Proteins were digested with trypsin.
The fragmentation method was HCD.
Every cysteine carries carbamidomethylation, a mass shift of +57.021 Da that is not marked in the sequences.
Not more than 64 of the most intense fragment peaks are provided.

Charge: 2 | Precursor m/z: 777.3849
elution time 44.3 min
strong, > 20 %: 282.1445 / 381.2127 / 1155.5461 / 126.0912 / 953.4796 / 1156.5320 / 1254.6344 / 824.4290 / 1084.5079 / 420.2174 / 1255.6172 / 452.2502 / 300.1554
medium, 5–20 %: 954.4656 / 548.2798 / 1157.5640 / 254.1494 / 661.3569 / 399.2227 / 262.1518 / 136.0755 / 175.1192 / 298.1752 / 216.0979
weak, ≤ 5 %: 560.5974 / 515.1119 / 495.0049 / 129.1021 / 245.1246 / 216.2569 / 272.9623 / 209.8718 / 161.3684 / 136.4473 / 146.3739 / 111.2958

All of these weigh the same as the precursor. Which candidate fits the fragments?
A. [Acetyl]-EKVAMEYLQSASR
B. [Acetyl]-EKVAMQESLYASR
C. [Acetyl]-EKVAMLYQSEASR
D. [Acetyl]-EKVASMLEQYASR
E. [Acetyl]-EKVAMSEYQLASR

Select A ([Acetyl]-EKVAMEYLQSASR). Looking at matched b and y ions, we get 12 for A, 8 for B, 8 for C, 7 for D and 8 for E.

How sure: 99%
Marked peaks:
* 282.1445 = b2-H2O
* 381.2127 = b3-H2O
* 1155.5461 = y10
* 953.4796 = y8
* 1254.6344 = y11
* 824.4290 = y7
* 1084.5079 = y9
* 420.2174 = y4
* 452.2502 = b4-H2O
* 300.1554 = b2
* 548.2798 = y5
* 661.3569 = y6
* 399.2227 = b3
* 262.1518 = y2
* 136.0755 = Y immonium
* 175.1192 = y1
* 216.0979 = internal QS
* 245.1246 = y2-NH3